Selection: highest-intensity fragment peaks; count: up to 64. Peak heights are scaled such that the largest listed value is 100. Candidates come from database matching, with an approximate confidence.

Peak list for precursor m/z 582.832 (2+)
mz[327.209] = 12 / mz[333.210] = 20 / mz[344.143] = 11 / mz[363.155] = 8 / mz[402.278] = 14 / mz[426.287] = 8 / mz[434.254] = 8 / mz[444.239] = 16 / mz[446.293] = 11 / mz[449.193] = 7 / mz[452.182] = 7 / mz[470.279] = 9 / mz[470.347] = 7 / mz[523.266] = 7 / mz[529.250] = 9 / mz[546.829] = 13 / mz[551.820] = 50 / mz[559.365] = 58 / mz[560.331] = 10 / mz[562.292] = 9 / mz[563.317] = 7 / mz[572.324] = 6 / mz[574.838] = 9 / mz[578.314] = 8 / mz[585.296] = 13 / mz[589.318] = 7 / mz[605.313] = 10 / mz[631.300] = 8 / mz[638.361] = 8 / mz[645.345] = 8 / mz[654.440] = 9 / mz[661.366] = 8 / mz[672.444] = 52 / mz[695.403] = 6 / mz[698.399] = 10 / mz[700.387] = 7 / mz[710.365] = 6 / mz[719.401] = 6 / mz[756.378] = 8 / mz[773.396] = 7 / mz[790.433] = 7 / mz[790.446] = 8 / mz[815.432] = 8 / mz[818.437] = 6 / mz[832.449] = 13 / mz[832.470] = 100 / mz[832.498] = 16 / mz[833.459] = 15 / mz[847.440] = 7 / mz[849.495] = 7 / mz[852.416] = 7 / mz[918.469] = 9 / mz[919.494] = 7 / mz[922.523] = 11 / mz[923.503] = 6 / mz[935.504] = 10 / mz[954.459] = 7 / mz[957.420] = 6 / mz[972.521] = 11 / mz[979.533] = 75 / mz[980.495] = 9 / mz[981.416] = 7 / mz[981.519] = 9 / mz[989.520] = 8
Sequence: (cam)-KFC(cam)LLAVTR [low, 50%]; alternatively K(cam)FC(cam)LLAVTR [very low, 35%]
Same sequence; the site is what is uncertain.
Organism: Mus musculus
Peak labels under the best match:
y(5): 559.365
y(6)-H2O: 654.440
y(6): 672.444
b(5): 719.401
b(6)-NH3: 773.396
b(6): 790.433
y(7)-NH3: 815.432
y(7): 832.470
b(8)-H2O: 972.521
y(8): 979.533

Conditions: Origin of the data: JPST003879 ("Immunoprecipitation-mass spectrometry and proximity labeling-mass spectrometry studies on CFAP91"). The biological material was derived from Mus musculus. Peptides were generated by digestion with trypsin.